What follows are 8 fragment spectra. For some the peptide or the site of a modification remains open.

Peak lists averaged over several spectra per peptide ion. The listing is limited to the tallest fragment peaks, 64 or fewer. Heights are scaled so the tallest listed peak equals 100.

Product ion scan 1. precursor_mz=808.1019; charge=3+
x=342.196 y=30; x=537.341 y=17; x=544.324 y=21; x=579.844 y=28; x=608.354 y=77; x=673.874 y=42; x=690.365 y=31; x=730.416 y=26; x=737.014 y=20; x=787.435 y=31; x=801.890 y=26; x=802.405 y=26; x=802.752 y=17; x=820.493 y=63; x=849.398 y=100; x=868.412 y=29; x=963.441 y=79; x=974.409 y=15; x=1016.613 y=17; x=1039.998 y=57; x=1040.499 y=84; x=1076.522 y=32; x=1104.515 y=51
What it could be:
1. RPLGIPSVPVAAGMINPSDFQQK (strong)
Calculated monoisotopic mass: 2421.2838 Da | Bonds covered: 9 of 22
Assignments: y7 849.40; y8 963.44; y9 1076.52; y15++ 801.89; b5 537.34; b8 820.49; b10 1016.61; b11++ 544.32; b12++ 579.84; b13++ 608.35; b14++ 673.87; b15++ 730.42; b16++ 787.44

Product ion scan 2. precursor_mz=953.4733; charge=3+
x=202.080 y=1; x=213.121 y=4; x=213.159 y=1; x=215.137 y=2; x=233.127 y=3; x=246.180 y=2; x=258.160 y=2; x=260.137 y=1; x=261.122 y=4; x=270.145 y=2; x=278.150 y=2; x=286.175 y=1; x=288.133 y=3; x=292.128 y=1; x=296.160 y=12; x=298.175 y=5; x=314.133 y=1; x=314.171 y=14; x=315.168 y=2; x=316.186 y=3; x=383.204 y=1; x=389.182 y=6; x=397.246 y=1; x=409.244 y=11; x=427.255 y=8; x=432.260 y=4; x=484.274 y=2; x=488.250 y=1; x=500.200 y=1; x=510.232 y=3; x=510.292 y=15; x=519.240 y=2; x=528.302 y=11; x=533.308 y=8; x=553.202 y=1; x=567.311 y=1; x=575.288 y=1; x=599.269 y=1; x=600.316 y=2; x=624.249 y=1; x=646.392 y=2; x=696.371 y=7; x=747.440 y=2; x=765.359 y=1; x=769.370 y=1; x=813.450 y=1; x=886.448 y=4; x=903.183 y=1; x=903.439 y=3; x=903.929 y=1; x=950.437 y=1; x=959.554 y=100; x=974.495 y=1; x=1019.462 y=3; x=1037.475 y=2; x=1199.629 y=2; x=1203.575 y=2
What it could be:
1. SNPDTGEVIGVFESVQPSDTDLGAKAPK (weak)
Assignments: y6++ 286.18; y12 1199.63; y12++ 600.32; b2 202.08; y3-NH3 298.18; y17-H2O++ 886.45

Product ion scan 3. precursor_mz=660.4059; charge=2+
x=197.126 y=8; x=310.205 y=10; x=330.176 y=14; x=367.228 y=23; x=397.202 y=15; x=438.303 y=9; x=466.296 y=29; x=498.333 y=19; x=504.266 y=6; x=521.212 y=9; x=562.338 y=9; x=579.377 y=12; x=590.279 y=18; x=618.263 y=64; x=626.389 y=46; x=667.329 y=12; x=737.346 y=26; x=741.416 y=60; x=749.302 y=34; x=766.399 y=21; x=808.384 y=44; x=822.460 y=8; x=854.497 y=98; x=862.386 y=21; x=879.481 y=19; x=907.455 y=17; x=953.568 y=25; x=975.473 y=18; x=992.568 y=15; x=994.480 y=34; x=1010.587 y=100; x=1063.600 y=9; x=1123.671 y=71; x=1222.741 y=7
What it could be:
1. PVIGVIDQPILR (very strong)
Calculated monoisotopic mass: 1318.7973 Da | Bonds covered: 8 of 11
Assignments: y4 498.33; y5 626.39; y6 741.42; y7 854.50; y8 953.57; y9 1010.59; y10 1123.67; y10++ 562.34; y11 1222.74; b2 197.13; b3 310.21; b4 367.23; b5 466.30; b6 579.38; b8 822.46; y9-H2O 992.57; a5 438.30

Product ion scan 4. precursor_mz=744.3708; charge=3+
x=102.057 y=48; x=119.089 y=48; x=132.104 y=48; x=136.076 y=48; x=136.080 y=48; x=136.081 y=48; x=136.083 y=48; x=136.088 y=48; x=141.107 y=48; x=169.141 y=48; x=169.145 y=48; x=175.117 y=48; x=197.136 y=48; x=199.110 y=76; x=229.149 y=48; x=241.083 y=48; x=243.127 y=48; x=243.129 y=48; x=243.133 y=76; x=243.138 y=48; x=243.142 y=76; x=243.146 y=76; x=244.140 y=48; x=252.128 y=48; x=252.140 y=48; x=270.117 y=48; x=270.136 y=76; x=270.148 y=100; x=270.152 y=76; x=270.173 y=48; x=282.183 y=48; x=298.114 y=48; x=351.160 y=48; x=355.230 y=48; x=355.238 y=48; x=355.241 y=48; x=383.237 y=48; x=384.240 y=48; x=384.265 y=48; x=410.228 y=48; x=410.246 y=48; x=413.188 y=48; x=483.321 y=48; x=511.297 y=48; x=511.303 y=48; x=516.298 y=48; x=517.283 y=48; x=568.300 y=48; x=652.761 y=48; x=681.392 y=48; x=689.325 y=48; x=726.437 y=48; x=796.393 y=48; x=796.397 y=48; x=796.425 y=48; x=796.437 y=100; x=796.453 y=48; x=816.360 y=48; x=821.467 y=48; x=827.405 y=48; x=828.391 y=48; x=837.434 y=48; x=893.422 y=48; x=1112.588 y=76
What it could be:
1. TPALQGLDYPVRPDFDGQEL (strong)
Calculated monoisotopic mass: 2230.0906 Da | Bonds covered: 9 of 19
Assignments: y1 132.10; b2 199.11; b3 270.15; b4 383.24; b5 511.30; b6 568.30; b7 681.39; b8 796.43; b16++ 893.42; y2-H2O 243.13; b3-H2O 252.14; b15-NH3++ 827.41; a4 355.24; internal PAL 282.18; internal PALQ 410.25; internal YPVR 516.30; immonium E 102.06; immonium Y 136.08

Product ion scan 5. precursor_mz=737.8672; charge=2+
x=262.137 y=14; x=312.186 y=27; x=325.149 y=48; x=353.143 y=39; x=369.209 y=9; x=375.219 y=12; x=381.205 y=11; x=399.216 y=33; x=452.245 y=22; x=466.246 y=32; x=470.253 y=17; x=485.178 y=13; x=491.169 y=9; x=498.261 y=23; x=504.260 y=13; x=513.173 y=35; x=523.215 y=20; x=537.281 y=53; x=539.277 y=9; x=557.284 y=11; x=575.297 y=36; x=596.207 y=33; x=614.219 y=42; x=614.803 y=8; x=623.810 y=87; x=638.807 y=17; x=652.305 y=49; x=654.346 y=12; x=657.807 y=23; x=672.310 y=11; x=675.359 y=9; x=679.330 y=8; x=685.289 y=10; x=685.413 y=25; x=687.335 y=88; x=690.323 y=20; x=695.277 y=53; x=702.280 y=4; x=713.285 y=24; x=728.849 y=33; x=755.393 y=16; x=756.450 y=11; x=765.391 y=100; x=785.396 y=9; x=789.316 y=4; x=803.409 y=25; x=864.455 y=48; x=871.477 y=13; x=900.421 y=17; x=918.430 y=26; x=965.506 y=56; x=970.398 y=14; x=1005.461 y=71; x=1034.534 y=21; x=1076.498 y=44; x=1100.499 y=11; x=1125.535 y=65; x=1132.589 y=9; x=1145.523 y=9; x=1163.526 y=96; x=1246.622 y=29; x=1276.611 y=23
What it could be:
1. TPISASDLDAELDK (very strong)
Calculated monoisotopic mass: 1473.7199 Da | Bonds covered: 12 of 13
Assignments: y2 262.14; y3 375.22; y4 504.26; y5 575.30; y6 690.32; y7 803.41; y8 918.43; y9 1005.46; y10 1076.50; y11 1163.53; y12 1276.61; y12++ 638.81; y13++ 687.34; b3 312.19; b4 399.22; b5 470.25; b6 557.28; b7 672.31; b8 785.40; b9 900.42; b11 1100.50; y11-H2O 1145.52; b4-H2O 381.21; b5-H2O 452.25; b6-H2O 539.28; prec-H2O++ 728.85; internal PISA 369.21

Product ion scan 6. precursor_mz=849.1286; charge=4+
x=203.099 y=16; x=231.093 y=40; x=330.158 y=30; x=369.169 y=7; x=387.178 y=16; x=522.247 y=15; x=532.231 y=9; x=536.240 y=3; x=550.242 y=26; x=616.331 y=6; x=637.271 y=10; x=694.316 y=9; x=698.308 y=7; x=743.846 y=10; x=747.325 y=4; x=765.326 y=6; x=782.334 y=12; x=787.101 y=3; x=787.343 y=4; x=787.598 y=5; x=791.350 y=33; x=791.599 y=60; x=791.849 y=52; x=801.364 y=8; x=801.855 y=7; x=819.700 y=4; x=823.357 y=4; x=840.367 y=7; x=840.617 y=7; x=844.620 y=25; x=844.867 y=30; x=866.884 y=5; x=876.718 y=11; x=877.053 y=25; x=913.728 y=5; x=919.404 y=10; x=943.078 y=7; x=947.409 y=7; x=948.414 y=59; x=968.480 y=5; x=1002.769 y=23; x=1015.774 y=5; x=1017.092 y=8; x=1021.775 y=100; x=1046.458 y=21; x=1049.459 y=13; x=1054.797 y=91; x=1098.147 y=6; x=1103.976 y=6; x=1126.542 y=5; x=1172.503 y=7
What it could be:
1. TEVGYSQGN(deam)IHDPTYEDVC(cam)TGTTNHNEVVR (strong)
2. TEVGYSQ(deam)GNIHDPTYEDVC(cam)TGTTNHNEVVR (very weak)
The fragments leave the site open.
Calculated monoisotopic mass: 3392.4851 Da | Bonds covered: 18 of 29
Assignments (top candidate): y5 616.33; y8 968.48; y10 1126.54; y12++ 694.32; y13++ 743.85; y14++ 801.36; y16++ 947.41; y18++ 1046.46; y19++ 1103.98; y20++ 1172.50; y21+++ 819.70; y23+++ 877.05; y28++++ 791.60; y29+++ 1098.15; b2 231.09; b3 330.16; b4 387.18; b5 550.24; b6 637.27; b7 765.33; b4-H2O 369.17; b5-H2O 532.23; b7-H2O 747.33; b15-H2O++ 823.36; a2 203.10; a5 522.25; prec-H2O++++ 844.62; prec-NH3++++ 844.87; y28++++ iso1 791.85; y14++ iso1 801.86

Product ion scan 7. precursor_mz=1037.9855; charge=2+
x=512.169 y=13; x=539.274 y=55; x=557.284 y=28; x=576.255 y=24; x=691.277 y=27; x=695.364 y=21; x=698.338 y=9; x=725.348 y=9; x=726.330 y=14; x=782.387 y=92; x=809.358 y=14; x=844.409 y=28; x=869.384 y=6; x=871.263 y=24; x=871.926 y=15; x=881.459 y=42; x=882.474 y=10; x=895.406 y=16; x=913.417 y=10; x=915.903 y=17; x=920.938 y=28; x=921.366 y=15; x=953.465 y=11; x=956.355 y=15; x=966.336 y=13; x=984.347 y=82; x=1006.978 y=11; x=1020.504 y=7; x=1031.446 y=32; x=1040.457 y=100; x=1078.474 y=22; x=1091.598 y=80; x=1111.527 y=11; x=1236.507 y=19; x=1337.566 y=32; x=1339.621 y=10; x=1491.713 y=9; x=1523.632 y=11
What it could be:
1. SM(ox)GYGEDDLPLVSFQSVSK (strong)
Calculated monoisotopic mass: 2073.9565 Da | Bonds covered: 7 of 18
Assignments: y6 695.36; y7 782.39; y8 881.46; y10 1091.60; y17++ 920.94; b5 512.17; b8 871.26; b9 984.35; b9-H2O 966.34; a9 956.36; y8 iso1 882.47

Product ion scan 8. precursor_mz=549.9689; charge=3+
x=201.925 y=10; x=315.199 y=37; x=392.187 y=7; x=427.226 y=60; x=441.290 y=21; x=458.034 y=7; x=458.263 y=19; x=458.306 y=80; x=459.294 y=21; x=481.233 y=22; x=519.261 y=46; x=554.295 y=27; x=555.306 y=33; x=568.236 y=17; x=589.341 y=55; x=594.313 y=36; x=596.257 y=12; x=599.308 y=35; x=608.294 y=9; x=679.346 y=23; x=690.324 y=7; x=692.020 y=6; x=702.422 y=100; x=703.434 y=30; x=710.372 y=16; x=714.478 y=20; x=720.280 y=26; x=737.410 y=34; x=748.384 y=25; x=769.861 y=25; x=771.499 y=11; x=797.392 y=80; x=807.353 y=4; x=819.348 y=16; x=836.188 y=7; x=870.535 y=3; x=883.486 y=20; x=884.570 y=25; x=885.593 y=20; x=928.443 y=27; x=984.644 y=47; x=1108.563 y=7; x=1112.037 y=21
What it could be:
1. QLNALSSTMIMGLLR (strong)
Calculated monoisotopic mass: 1646.8848 Da | Bonds covered: 5 of 14
Assignments: y4 458.31; y5 589.34; y6 702.42; y10 1108.56; b4 427.23; b8-H2O 797.39; b9-H2O 928.44; y6 iso1 703.43

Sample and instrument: Derived from Zea mays. Spectra were acquired by CID fragmentation.